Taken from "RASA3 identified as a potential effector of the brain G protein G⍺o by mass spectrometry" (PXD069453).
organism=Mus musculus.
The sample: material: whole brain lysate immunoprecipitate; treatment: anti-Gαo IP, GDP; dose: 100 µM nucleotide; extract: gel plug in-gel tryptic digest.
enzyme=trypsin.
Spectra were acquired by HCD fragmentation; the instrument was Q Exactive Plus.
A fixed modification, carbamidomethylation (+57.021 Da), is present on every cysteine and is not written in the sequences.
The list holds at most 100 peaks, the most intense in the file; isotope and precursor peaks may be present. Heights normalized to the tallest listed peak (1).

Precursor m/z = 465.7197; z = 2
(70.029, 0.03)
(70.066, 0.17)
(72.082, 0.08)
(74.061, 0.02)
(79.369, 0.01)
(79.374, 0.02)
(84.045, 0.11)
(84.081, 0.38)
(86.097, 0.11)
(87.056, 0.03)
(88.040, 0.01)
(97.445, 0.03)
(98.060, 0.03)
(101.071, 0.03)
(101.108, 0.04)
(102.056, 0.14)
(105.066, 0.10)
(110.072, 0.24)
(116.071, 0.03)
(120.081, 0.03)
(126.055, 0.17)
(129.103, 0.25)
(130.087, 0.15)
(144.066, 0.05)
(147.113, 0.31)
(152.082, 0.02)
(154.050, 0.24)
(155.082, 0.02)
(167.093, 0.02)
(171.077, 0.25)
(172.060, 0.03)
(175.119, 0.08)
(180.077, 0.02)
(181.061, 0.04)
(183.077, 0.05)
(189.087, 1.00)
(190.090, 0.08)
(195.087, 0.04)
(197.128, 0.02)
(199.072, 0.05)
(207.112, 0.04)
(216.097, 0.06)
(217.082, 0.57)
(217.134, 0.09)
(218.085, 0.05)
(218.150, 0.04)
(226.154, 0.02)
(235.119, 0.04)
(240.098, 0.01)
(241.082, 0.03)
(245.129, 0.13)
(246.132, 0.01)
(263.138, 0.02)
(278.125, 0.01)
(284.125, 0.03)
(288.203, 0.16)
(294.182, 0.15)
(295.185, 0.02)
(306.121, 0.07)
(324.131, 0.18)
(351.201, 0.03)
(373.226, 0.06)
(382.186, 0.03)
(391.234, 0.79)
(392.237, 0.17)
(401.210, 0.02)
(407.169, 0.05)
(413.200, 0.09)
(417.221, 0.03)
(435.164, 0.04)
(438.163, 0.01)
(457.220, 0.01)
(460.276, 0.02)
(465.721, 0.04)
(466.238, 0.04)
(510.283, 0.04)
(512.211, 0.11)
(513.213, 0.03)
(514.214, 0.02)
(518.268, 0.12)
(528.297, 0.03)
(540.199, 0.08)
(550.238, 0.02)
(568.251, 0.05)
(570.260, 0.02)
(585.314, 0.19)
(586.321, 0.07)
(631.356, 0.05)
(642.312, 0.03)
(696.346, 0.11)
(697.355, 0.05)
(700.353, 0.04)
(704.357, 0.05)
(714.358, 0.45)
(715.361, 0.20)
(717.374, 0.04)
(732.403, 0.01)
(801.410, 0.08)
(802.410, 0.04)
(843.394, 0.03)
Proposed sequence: SEEGHPFK
Certainty: 0.95
Not ruled out: TDEGHPFK (prob. 0.05)
The fragments do not clearly separate these candidates.
Modifications: none | Mass error: +0.6 ppm | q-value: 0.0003 | Taxon: Mus musculus | Precursor neutral mass: 929.425 Da
Annotation for the first candidate:
70.066 → P immonium
84.045 → E-H2O immonium
84.081 → K-NH3 immonium
101.108 → K immonium
102.056 → E immonium
110.072 → H immonium
120.081 → F immonium
129.103 → y1-H2O+
130.087 → y1-NH3+
147.113 → y1+
167.093 → internal-GH-CO
189.087 → a2+
190.090 → a2+ 13C
195.087 → internal-GH
199.072 → b2-H2O+
217.082 → b2+
217.134 → internal-PF-CO
218.085 → b2+ 13C
235.119 → internal-HP
245.129 → internal-PF
246.132 → internal-PF 13C
294.182 → y2+
295.185 → y2+ 13C
306.121 → internal-EGH-H2O
324.131 → internal-EGH
373.226 → y3-H2O+
382.186 → internal-HPF
391.234 → y3+
392.237 → y3+ 13C
413.200 → y7-H2O++
465.721 → prec++
510.283 → y4-H2O+
528.297 → y4+
585.314 → y5+
586.321 → y5+ 13C
696.346 → y6-H2O+
697.355 → y6-H2O+ 13C
714.358 → y6+
715.361 → y6+ 13C
843.394 → y7+